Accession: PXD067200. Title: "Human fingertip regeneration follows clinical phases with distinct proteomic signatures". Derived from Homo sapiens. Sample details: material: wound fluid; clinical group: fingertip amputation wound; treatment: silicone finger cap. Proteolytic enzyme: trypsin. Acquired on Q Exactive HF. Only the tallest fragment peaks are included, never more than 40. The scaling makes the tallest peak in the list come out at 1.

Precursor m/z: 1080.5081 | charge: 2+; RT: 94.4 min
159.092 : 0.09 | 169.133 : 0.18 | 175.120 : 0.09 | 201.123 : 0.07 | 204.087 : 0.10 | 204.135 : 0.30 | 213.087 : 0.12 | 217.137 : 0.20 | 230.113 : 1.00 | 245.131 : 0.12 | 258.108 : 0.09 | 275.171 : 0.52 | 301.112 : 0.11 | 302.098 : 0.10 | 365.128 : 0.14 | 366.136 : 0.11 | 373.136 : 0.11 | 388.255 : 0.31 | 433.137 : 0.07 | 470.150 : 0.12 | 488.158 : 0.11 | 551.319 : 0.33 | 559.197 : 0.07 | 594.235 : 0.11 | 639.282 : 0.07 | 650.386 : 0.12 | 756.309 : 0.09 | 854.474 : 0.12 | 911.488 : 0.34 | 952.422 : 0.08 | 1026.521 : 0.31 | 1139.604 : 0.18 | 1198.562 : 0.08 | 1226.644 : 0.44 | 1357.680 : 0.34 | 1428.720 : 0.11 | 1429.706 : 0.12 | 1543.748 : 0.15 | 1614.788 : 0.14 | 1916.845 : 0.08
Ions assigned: 204.135 (y2), 275.171 (y3), 388.255 (y4), 551.319 (y5), 650.386 (y6), 854.474 (y8), 911.488 (y9), 1026.521 (y10), 1139.604 (y11), 1226.644 (y12), 1357.680 (y13), 1428.720 (y14), 1543.748 (y15), 1614.788 (y16), 245.131 (b2), 217.137 (a2), 201.123 (SL internal), 258.108 (GEA internal), 302.098 (N(+0.98)GE internal), 373.136 (N(+0.98)GEA internal), 433.137 (MN(+0.98)GE internal)
Leading candidate: IMN(+0.98)GEADAMSLDGGFVYIAGK - 80%; else IMNGEADAMSLDGGFVYIAGK with an M+1 precursor - 15%
The extra dalton could be deamidation or an isotope peak.
Source protein: Serotransferrin (TF, P02787)
Residues: 400-420
Neutral mass: 2159.002 Da